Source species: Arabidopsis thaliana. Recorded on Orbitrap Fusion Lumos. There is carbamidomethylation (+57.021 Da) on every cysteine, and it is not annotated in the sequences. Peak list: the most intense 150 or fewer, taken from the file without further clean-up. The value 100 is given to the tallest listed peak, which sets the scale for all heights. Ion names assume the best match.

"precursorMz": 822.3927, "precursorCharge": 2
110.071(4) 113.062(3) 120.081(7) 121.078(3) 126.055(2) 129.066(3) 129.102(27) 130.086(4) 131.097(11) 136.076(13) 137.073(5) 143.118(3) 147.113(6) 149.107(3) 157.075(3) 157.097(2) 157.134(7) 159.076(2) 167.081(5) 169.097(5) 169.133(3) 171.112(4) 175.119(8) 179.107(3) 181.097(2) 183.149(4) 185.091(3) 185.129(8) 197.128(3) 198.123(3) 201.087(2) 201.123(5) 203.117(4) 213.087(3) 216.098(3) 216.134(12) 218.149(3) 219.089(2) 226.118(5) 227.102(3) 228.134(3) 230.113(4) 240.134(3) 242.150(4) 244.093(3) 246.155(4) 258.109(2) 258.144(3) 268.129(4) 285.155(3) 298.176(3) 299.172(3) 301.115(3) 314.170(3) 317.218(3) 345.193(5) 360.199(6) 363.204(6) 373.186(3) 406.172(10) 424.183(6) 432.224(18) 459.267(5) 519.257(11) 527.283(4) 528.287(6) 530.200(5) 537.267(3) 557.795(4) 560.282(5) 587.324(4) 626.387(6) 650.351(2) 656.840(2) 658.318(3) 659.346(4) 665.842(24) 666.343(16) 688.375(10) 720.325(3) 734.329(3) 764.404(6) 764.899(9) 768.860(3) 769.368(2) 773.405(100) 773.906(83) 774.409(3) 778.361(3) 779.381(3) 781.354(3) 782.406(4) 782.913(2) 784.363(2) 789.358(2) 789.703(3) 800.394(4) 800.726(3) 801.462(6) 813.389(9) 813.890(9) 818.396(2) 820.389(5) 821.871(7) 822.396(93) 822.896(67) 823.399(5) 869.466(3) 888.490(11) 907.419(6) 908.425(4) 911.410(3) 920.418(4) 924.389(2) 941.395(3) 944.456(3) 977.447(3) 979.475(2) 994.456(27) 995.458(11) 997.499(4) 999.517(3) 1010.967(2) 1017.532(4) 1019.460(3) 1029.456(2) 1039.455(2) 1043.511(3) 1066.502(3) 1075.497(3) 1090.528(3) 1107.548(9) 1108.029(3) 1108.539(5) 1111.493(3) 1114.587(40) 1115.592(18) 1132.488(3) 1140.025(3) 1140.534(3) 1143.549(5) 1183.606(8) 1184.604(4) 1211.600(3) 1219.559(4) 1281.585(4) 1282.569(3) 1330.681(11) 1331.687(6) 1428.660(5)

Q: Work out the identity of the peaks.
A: 175.119 y1, 246.155 y2, 360.199 y3, 459.267 y4, 587.324 y5, 688.375 y6, 801.462 y7, 888.490 y8, 1017.532 y9, 1114.587 y10, 557.795 y10++, 1281.585 y11, 1428.660 y12, 216.134 b2, 363.204 b3, 530.200 b4, 999.517 y9-H2O, 1183.606 y11-H3PO4, 1330.681 y12-H3PO4, 665.842 y12-H3PO4++, 198.123 b2-H2O, 345.193 b3-H2O, 432.224 b4-H3PO4, 658.318 b6-H3PO4, 1039.455 b9-H2O, 773.405 parent-H3PO4++, 813.389 parent-H2O++, 822.396 parent++, 201.123 int SL, 227.102 int PE, 228.134 int QV, 230.113 int TQ, 285.155 int VNA, 120.081 immonium F, 666.343 y12-H3PO4++ 13C, 773.906 parent-H3PO4++ 13C, 774.409 parent-H3PO4++ 13C2, 813.890 parent-H2O++ 13C, 822.896 parent++ 13C, 823.399 parent++ 13C2, 1115.592 y10 13C, 1184.604 y11-H3PO4 13C, 1282.569 y11 13C, 1331.687 y12-H3PO4 13C

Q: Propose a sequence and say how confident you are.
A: SKFS[Phospho]PESLTQVNAR
ID confidence: 99%

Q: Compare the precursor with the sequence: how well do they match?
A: Theoretical m/z = 822.3931, thus error = -0.5 ppm.

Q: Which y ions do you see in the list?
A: y1, y2, y3, y4, y5, y6, y7, y8, y9, y10, y11 and y12.

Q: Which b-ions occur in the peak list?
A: b2, b3 and b4.

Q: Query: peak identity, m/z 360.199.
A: m/z 360.199 corresponds to y3, i.e. the last 3 residues (NAR), charge 1+.